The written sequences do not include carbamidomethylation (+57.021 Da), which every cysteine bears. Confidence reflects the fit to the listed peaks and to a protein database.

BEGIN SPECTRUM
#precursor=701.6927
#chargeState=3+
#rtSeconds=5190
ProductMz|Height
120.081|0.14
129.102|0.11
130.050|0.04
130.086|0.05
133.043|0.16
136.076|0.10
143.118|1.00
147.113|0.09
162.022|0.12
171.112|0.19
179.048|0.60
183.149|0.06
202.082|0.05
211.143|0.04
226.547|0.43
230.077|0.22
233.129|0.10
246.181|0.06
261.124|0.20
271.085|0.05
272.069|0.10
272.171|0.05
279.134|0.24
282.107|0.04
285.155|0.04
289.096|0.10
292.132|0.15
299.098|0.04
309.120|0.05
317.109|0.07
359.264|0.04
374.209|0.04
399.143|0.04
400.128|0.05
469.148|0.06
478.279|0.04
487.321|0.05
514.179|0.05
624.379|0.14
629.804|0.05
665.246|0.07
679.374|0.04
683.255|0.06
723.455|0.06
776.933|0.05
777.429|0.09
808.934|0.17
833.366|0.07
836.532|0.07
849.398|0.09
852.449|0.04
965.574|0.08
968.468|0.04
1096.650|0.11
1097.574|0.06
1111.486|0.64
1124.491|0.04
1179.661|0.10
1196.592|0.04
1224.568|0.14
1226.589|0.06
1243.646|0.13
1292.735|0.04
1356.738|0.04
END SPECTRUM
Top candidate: GINDSPYIMM(ox)ELVHQLVK
How sure: fair, 65%
Competing matches: GINDSPYIM(ox)MELVHQLVK [speculative, 35%]
The peaks do not settle the modification site.
Measured neutral mass: 2102.056 Da
Peak identities, assuming the first:
y1 +K 147.113
y2 +V 246.181
y3 +L 359.264
y4 +Q 487.321
y5 +H 624.379
y6 +V 723.455
y7 +L 836.532
y8 +E 965.574
y10 +MM(ox) 1243.646
y11 +I 1356.738
y13++ +PY 808.934
y14++ +S 852.449
b2 +GI 171.112
b3 +N 285.155
y1-H2O 129.102
y1-NH3 130.086
y11-CH4SO 1292.735
y13-CH4SO++ 776.933
a2 143.118
int. NDS-H2O 299.098
int. NDS 317.109
int. PYI 374.209
int. LVHQ 478.279
imm. Y 136.076
y13-CH4SO++ M+1 777.429

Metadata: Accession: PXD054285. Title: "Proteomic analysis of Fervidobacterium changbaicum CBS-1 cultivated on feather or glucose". The biological material was derived from Fervidobacterium changbaicum. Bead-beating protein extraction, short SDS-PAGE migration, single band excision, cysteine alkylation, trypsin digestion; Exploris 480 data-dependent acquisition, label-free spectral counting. Conditions of this sample: strain: CBS-1; genome: CP026721. Digested with trypsin. The mass spectrometer used for acquisition was Orbitrap Exploris 480.